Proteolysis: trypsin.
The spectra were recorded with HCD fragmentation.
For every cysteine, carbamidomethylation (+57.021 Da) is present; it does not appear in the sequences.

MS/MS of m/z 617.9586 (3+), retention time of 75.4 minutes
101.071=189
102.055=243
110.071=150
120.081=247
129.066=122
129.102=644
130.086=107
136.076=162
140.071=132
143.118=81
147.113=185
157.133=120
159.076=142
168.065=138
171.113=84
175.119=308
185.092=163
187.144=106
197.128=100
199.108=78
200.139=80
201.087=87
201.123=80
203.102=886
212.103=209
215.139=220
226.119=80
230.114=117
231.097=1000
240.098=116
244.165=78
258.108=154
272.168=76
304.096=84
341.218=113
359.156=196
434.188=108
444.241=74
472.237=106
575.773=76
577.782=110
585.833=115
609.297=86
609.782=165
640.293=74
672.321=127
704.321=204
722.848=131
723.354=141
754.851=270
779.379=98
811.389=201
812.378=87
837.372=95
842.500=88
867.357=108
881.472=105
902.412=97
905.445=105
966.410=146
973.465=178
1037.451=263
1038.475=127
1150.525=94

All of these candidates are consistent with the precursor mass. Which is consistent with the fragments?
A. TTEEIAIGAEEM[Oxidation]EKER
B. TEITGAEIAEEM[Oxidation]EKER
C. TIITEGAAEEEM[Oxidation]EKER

The answer is B. How many b and y ions does each candidate match? 5 for A, 11 for B and 4 for C.

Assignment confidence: near certain
Marked peaks: 102.055 imm E; 175.119 y1; 203.102 a2; 212.103 int TGA-H2O; 230.114 int TGA; 231.097 b2; 240.098 int GAE-H2O; 258.108 int GAE; 359.156 int TGAE; 575.773 y9 2+; 640.293 y10 2+; 672.321 y12-CH4SO 2+; 704.321 y12 2+; 722.848 y13-CH4SO 2+; 723.354 y13-CH4SO 2+ iso1; 754.851 y13 2+; 811.389 y14 2+; 837.372 y6; 966.410 y7; 1037.451 y8; 1150.525 y9